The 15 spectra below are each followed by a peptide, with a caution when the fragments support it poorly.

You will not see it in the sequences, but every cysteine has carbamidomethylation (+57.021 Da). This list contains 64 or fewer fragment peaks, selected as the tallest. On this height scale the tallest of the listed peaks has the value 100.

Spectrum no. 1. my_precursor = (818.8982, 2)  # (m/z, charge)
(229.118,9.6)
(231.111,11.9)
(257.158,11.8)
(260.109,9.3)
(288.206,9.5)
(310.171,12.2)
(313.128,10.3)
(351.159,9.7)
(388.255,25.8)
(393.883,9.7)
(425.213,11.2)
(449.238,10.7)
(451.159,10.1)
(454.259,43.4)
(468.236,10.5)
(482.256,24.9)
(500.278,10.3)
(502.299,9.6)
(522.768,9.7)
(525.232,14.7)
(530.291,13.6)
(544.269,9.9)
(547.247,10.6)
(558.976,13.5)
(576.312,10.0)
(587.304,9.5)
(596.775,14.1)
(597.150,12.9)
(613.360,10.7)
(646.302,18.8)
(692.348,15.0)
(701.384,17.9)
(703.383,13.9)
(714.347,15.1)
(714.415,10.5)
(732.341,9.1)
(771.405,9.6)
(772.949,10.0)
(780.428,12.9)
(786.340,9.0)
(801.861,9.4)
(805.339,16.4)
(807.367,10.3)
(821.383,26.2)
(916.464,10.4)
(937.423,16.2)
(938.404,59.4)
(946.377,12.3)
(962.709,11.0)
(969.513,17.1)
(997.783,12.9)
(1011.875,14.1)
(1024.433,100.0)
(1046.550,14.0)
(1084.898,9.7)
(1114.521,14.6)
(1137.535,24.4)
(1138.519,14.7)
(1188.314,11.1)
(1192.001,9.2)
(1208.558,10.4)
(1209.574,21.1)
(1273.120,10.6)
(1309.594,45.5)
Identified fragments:
388.255 → y3
937.423 → y8
1024.433 → y9
1137.535 → y10
1208.558 → y11
1309.594 → y12
229.118 → b2
500.278 → b5
613.360 → b6
646.302 → y12-H2O²⁺
310.171 → b3-H2O
482.256 → b5-H2O
Suggested sequence: N[Deamidated]LVTALSDMGDMLQK, probability 95%
Mass error: -1.8 ppm | From protein: Collagen alpha-1(XV) chain (Col15a1, O35206) | Measured neutral mass: 1635.782 Da

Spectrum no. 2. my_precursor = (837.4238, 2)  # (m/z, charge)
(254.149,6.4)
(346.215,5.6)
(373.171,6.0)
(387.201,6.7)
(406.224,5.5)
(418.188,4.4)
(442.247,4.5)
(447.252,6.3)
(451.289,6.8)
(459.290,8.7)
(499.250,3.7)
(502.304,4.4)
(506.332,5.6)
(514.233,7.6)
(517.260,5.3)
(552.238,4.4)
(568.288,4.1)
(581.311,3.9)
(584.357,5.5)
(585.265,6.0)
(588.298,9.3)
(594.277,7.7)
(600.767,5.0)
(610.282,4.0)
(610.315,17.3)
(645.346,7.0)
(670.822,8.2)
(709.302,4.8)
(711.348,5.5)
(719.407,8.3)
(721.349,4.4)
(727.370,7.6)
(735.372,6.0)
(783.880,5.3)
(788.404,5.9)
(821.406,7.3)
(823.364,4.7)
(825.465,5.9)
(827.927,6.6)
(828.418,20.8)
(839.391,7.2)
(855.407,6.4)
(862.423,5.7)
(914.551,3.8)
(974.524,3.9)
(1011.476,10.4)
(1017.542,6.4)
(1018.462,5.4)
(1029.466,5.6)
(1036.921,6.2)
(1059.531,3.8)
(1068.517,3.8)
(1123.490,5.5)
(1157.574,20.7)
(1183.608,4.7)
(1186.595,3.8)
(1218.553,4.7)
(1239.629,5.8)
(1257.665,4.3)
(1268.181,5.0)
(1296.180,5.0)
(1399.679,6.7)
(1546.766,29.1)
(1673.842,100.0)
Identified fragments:
346.215 → y3
459.290 → y4
610.315 → y5
1157.574 → y10
418.188 → b4
517.260 → b5
588.298 → b6
1399.679 → b13
821.406 → y7-NH3
1068.517 → y9-H2O
1239.629 → y11-NH3
499.250 → b5-H2O
828.418 → parent-H2O²⁺
Suggested sequence: TSQTVATFLDELAQK, carrying a sodium ion in place of a proton (+21.982 Da) at an undetermined site, probability 90%
From protein: Thimet oligopeptidase (Thop1, Q8C1A5) | Measured neutral mass: 1672.833 Da

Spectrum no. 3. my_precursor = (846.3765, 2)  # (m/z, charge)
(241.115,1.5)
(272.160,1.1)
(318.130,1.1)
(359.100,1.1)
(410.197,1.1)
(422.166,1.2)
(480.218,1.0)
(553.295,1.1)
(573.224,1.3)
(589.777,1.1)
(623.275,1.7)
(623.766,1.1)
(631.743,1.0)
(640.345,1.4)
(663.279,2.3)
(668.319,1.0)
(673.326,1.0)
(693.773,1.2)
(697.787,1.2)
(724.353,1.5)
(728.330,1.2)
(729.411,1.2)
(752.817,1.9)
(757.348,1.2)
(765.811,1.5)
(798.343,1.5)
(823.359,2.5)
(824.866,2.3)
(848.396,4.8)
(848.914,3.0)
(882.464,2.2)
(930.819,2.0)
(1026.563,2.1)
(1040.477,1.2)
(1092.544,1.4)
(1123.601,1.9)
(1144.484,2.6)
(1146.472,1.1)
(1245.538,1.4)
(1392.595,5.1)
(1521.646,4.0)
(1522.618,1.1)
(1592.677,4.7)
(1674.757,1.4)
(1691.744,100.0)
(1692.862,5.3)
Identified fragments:
1144.484 → y9
1245.538 → y10
623.275 → y10²⁺
1392.595 → y11
1521.646 → y12
1592.677 → y13
752.817 → y12-NH3²⁺
272.160 → a3
1691.744 → parent
Suggested sequence: VAEFTTNLMEEEEK and a sodium ion in place of a proton (+21.982 Da), position not fixed by the fragments, probability 40%
Measured neutral mass: 1690.738 Da

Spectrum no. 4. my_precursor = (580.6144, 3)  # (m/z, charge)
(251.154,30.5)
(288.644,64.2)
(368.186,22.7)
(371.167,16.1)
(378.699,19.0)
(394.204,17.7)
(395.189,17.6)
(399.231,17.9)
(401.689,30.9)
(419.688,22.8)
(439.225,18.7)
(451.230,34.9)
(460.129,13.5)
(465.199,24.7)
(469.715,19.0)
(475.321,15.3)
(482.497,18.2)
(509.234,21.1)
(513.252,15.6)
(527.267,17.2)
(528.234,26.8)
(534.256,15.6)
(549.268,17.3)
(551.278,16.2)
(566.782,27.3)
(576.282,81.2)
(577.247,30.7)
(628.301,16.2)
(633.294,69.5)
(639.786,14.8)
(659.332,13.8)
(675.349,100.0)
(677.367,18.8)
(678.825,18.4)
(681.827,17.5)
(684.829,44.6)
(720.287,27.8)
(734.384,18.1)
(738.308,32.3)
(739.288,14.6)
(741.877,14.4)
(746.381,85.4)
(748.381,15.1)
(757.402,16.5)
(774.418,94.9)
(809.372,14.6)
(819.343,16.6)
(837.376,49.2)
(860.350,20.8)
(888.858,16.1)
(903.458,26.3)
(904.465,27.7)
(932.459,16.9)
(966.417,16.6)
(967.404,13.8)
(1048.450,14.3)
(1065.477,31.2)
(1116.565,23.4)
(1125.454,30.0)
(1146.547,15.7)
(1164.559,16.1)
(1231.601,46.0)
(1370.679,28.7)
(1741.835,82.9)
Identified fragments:
439.225 → y3
576.282 → y4
288.644 → y4²⁺
675.349 → y5
774.418 → y6
903.458 → y7
1116.565 → y9
1231.601 → y10
684.829 → y11²⁺
509.234 → b4
738.308 → b6
837.376 → b7
966.417 → b8
1065.477 → b9
1164.559 → b10
757.402 → y6-NH3
720.287 → b6-H2O
819.343 → b7-H2O
1048.450 → b9-NH3
1146.547 → b10-H2O
809.372 → a7
904.465 → y7 iso1
Suggested sequence: EEIHN[Deamidated]NVEVVHTYR, probability 80% or EEIHNN[Deamidated]VEVVHTYR, probability 15%
The site of the modification is ambiguous.
From protein: Protein NDRG1 (Ndrg1, Q62433) | Measured neutral mass: 1738.821 Da

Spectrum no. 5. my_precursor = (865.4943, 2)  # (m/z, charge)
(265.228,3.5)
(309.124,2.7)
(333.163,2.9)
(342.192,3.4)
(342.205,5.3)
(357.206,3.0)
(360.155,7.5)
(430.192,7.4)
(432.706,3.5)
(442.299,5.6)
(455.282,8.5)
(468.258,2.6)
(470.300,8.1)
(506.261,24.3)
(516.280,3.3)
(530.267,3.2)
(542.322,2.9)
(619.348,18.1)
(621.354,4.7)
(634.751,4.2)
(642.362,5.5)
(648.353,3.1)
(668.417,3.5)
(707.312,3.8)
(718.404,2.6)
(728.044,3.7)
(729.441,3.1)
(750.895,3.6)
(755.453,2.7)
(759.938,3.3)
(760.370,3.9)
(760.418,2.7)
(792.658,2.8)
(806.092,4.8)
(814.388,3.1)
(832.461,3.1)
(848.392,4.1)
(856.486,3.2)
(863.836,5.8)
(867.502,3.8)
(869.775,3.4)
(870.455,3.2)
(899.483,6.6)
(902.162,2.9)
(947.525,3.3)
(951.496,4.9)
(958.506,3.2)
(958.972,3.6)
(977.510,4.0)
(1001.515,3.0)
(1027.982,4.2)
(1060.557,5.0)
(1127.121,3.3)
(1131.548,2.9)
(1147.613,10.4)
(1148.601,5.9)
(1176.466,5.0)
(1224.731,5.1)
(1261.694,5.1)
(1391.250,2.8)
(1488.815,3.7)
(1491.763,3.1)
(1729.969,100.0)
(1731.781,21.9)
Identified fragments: nothing assigned
Suggested sequence: unassigned
Measured neutral mass: 1728.974 Da

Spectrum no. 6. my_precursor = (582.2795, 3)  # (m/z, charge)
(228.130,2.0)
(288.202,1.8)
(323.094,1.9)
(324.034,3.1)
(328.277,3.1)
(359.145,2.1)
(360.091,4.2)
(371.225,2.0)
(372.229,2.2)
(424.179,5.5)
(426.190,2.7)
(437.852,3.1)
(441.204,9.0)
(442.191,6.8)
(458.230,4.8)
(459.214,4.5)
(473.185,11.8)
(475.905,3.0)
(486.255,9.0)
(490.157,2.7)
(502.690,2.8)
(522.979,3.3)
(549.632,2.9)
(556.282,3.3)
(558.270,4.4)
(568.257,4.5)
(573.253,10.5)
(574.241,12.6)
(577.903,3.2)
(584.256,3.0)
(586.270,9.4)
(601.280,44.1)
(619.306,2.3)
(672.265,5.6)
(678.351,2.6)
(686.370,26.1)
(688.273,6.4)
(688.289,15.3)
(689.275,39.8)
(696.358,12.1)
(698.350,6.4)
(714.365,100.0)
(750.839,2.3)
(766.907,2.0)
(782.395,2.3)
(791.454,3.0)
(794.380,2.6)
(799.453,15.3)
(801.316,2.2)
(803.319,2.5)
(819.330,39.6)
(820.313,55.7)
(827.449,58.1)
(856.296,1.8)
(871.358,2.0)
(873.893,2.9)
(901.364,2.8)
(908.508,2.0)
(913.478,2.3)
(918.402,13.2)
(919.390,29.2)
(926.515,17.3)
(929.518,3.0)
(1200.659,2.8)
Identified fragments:
458.230 → y4
573.253 → y5
688.289 → y6
819.330 → y7
918.402 → y8
371.225 → b3
486.255 → b4
601.280 → b5
714.365 → b6
827.449 → b7
926.515 → b8
441.204 → y4-NH3
801.316 → y7-H2O
901.364 → y8-NH3
584.256 → b5-NH3
696.358 → b6-H2O
908.508 → b8-H2O
686.370 → a6
799.453 → a7
473.185 → internal LEDD
490.157 → internal MDDQ
Suggested sequence: KLEDDILVMDDQNS[Dehydrated]K, probability 60% or KLEDDILVMDD[Dehydrated]QNSK, probability 20% or KLEDDILVMD[Dehydrated]DQNSK, probability 5%
The site of the modification is ambiguous.
From protein: Myosin-11 (Myh11, O08638) | Measured neutral mass: 1743.817 Da

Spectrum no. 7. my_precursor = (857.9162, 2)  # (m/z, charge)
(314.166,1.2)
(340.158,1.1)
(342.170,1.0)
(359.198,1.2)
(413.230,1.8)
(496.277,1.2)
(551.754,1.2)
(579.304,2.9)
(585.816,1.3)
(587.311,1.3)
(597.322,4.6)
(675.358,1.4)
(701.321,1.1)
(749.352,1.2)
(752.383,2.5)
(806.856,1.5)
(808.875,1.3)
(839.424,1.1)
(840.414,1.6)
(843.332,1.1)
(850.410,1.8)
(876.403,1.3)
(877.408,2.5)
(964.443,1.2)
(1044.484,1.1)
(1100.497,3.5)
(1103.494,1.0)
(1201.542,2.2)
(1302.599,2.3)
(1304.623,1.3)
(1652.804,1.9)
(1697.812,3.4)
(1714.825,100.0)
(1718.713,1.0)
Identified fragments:
359.198 → y3
587.311 → y5
876.403 → y8
1100.497 → y10
1201.542 → y11
1302.599 → y12
701.321 → y13²⁺
314.166 → b3
752.383 → b7
839.424 → b8
496.277 → b5-H2O
597.322 → b6-H2O
1714.825 → parent
Suggested sequence: [Delta:H(2)C(2)]-VSTVTTHSSDSEVPSR, probability 85%
Mass error: +0.5 ppm | From protein: Clusterin (Clu, Q06890) | Measured neutral mass: 1713.818 Da

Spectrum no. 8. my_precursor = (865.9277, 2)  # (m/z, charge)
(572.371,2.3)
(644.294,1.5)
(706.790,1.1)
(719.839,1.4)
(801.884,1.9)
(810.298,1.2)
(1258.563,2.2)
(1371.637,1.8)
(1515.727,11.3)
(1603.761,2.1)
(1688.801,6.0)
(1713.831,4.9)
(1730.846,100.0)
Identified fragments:
572.371 → y5
1515.727 → y15
801.884 → y16²⁺
644.294 → b6
1258.563 → b13
1371.637 → b14
1730.846 → parent
Suggested sequence: KSPSEN[Deamidated]GGNSAEVLNVK, probability 85%
Mass error: -4.3 ppm | From protein: Myosin light chain kinase, smooth muscle (Mylk, Q6PDN3) | Measured neutral mass: 1729.841 Da

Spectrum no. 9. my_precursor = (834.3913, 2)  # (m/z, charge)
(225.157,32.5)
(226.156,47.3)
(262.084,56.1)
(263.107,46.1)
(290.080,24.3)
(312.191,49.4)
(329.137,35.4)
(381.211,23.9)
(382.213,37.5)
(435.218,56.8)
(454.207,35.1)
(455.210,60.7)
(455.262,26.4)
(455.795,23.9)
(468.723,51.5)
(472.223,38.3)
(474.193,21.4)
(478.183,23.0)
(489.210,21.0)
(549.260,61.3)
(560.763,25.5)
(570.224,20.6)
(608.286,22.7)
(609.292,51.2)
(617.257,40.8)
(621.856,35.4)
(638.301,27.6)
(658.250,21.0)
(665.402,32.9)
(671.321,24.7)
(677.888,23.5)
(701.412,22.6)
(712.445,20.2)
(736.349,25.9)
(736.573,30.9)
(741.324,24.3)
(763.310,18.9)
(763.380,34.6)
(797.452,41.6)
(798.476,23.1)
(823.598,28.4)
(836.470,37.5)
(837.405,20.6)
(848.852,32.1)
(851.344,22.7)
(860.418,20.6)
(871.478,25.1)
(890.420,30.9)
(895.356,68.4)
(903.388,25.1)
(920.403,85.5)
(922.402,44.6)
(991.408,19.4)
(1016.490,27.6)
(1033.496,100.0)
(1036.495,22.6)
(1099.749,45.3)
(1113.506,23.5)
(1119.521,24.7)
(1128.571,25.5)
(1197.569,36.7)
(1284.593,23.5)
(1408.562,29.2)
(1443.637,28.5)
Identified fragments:
549.260 → y4
920.403 → y8
1033.496 → y9
1443.637 → y12
225.157 → b2
472.223 → b4
1119.521 → b10
903.388 → y8-NH3
1016.490 → y9-NH3
454.207 → b4-H2O
Suggested sequence: [Delta:H(2)C(2)]-VVCSYLGENALCEK, probability 35%
Measured neutral mass: 1666.768 Da

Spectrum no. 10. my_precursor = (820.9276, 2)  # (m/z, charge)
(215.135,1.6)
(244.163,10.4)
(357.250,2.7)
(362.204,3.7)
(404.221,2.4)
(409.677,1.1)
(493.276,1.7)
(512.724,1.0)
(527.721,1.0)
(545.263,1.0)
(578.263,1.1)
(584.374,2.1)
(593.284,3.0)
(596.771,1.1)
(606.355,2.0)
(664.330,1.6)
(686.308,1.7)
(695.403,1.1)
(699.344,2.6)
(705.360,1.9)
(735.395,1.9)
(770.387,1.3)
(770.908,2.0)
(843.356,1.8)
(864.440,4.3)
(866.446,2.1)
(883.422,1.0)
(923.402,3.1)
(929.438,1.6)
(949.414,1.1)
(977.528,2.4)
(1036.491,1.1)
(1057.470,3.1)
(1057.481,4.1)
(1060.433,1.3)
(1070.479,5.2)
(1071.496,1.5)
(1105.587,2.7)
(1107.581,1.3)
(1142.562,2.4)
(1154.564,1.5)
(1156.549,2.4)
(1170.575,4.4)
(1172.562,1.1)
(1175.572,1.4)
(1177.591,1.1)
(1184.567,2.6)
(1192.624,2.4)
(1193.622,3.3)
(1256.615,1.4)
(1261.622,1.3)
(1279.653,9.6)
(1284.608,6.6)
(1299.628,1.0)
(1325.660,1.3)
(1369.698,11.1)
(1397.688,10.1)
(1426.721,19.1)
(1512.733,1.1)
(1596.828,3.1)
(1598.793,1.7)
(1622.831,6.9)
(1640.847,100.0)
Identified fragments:
244.163 → y2
357.250 → y3
584.374 → y5
735.395 → y6
864.440 → y7
977.528 → y8
1105.587 → y9
1192.624 → y10
1279.653 → y11
1426.721 → y12
215.135 → b2
362.204 → b3
664.330 → b6
1057.481 → b9
1170.575 → b10
1284.608 → b11
1397.688 → b12
1175.572 → y10-NH3
1261.622 → y11-H2O
705.360 → y12-NH3²⁺
1256.615 → a11
1369.698 → a12
1640.847 → parent
1193.622 → y10 iso1
Suggested sequence: TLFSSQIEELNLPK with a sodium ion in place of a proton (+21.982 Da); the site is not settled, probability 90%
From protein: Serine (or cysteine) peptidase inhibitor, clade A, member 3K (Serpina3k, A0A0R4J0I1) | Measured neutral mass: 1639.841 Da

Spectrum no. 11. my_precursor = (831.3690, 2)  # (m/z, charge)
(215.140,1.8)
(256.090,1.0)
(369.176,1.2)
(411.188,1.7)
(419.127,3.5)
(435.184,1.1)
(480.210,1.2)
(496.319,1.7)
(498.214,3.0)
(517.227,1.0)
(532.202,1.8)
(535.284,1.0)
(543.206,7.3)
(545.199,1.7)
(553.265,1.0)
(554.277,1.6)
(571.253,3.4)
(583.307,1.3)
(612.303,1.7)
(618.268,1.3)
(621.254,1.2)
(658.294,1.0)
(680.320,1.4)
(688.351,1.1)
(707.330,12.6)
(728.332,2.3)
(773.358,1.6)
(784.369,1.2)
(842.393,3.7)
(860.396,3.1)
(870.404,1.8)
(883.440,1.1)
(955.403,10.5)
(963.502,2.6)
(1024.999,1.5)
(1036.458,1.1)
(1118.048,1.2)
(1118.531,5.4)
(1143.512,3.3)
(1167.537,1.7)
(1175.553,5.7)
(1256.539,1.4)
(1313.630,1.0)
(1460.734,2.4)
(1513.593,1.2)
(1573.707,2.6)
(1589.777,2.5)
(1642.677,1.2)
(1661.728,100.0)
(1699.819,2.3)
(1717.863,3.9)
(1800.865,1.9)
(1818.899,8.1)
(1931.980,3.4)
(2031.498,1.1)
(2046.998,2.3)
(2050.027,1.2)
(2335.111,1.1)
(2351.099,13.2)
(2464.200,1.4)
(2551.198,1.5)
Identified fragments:
707.330 → y5
571.253 → y9²⁺
1256.539 → y10
618.268 → b5
955.403 → b8
1661.728 → parent
Suggested sequence: LYEDPSIDPFQCR with a sodium ion in place of a proton (+21.982 Da); the site is not settled, probability 35%
Measured neutral mass: 1660.723 Da

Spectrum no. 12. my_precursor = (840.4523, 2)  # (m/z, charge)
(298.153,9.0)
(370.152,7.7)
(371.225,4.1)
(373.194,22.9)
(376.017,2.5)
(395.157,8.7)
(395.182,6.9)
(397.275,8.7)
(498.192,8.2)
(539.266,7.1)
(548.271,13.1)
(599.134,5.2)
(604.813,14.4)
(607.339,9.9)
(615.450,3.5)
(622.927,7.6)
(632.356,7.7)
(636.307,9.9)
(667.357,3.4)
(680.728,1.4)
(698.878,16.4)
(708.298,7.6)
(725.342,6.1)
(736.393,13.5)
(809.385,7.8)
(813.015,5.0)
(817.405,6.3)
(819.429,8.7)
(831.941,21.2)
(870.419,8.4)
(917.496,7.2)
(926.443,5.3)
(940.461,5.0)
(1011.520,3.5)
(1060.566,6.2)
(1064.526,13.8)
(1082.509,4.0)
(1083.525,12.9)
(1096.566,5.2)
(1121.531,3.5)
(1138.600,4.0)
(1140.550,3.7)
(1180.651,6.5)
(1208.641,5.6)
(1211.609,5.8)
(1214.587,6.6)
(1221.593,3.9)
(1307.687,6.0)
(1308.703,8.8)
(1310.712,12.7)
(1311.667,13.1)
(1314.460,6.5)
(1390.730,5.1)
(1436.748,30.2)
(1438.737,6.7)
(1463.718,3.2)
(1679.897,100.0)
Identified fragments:
395.182 → y3
607.339 → y5
736.393 → y6
1011.520 → y8
371.225 → b4
1436.748 → b13
1064.526 → y9-H2O
1390.730 → y12-H2O
831.941 → parent-NH3²⁺
1679.897 → parent
Suggested sequence: GLTVVQAFQELVEPK, carrying a sodium ion in place of a proton (+21.982 Da) at an undetermined site, probability 40% or ASSFWRRISAETIR, probability 20%
More than one sequence is compatible with the scan.
Measured neutral mass: 1678.890 Da

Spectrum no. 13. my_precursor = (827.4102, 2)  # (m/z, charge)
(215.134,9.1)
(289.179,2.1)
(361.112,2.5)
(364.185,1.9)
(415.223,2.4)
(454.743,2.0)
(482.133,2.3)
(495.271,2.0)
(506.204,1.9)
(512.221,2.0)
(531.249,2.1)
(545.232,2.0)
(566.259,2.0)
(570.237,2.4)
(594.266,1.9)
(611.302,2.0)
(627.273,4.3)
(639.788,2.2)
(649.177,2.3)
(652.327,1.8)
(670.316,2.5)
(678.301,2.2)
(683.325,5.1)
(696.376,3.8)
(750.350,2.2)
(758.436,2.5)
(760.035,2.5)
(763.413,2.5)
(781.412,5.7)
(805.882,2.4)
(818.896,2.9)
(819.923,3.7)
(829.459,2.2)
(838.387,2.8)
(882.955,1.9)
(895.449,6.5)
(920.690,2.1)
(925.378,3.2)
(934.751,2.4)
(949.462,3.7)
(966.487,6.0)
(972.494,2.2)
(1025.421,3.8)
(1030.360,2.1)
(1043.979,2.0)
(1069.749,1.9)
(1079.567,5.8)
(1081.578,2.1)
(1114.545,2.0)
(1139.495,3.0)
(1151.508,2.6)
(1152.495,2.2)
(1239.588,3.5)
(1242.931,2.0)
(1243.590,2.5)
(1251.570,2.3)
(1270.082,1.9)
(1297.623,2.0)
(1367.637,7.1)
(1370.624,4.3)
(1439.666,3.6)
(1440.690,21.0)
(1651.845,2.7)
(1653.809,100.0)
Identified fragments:
758.436 → y7
895.449 → y8
966.487 → y9
1079.567 → y10
1239.588 → y11
1439.666 → y13
415.223 → b4
1025.421 → b9
1251.570 → b11
949.462 → y9-NH3
611.302 → y11-H2O²⁺
670.316 → b6-H2O
818.896 → parent-NH3²⁺
1653.809 → parent
Suggested sequence: TIAECLADELINAAK with a sodium ion in place of a proton (+21.982 Da) (unlocalised), probability 90%
From protein: Small ribosomal subunit protein uS7 (Rps5, P97461) | Measured neutral mass: 1652.806 Da

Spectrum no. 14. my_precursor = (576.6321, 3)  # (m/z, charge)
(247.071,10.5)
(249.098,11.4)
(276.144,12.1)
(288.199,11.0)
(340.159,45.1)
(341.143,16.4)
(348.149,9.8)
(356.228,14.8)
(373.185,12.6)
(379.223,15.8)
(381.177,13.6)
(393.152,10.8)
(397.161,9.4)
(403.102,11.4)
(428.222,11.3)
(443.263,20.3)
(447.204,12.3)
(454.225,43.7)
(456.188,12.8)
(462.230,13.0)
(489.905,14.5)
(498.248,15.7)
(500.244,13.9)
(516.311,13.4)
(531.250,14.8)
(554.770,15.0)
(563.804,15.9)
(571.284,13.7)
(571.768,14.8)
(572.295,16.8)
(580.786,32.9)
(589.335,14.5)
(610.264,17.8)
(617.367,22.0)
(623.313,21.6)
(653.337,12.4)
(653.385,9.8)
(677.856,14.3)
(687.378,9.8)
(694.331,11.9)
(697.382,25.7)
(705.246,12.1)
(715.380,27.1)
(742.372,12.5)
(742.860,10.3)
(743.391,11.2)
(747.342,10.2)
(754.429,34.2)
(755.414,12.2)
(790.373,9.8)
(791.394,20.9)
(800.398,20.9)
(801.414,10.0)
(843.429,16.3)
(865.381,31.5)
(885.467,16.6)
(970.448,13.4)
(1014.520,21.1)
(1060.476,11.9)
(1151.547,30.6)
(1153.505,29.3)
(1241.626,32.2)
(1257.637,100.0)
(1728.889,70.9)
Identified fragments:
288.199 → y2
516.311 → y4
617.367 → y5
754.429 → y6
885.467 → y7
580.786 → y9²⁺
1257.637 → y10
800.398 → y13²⁺
715.380 → b6
843.429 → b7
498.248 → y8-H2O²⁺
572.295 → y9-NH3²⁺
791.394 → y13-H2O²⁺
340.159 → b3-H2O
341.143 → b3-NH3
454.225 → b4-NH3
276.144 → b5-NH3²⁺
687.378 → a6
373.185 → internal PFQ
397.161 → internal QMH
Suggested sequence: KN[Deamidated]NIPFQMHTVELR, probability 75% or KNN[Deamidated]IPFQMHTVELR, probability 25%
The site of the modification is ambiguous.
From protein: Glutathione S-transferase theta-1 (Gstt1, Q64471) | Measured neutral mass: 1726.874 Da

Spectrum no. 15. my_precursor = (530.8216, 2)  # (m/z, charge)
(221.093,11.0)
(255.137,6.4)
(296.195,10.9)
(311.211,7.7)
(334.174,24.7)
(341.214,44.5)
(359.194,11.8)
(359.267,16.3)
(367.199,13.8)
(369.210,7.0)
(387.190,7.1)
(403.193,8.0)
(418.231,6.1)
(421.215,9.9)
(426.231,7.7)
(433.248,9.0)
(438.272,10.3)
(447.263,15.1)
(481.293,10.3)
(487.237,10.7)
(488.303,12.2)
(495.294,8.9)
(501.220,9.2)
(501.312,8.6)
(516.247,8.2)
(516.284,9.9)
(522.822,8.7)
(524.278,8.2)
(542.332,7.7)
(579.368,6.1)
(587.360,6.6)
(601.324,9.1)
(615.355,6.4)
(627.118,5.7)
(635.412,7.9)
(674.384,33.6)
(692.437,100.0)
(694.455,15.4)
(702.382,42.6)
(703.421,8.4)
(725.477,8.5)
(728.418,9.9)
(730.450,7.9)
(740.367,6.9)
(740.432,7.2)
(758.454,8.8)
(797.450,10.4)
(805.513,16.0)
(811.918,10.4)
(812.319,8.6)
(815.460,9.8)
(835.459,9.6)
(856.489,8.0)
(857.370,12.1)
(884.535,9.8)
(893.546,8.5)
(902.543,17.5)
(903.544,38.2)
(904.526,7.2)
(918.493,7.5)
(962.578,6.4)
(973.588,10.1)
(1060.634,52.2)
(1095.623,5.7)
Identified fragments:
359.267 → y3
635.412 → y5
692.437 → y6
805.513 → y7
369.210 → b4
426.231 → b5
702.382 → b7
815.460 → b8
797.450 → b8-H2O
674.384 → a7
1060.634 → parent
334.174 → internal IGY
403.193 → internal S[Dehydrated]IGY
Suggested sequence: SVS[Dehydrated]IGYLLVK, probability 50% or S[Dehydrated]VSIGYLLVK, probability 40%
The site of the modification is ambiguous.
From protein: Collagen alpha-2(IV) chain (Col4a2, P08122) | Measured neutral mass: 1059.629 Da

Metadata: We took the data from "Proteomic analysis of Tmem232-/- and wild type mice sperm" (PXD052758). Sampled organism(s): Mus musculus. The digesting enzyme was trypsin. Instrument of acquisition: timsTOF Pro. Where isotope peaks gave a fragment's charge, it was converted to its singly charged m/z.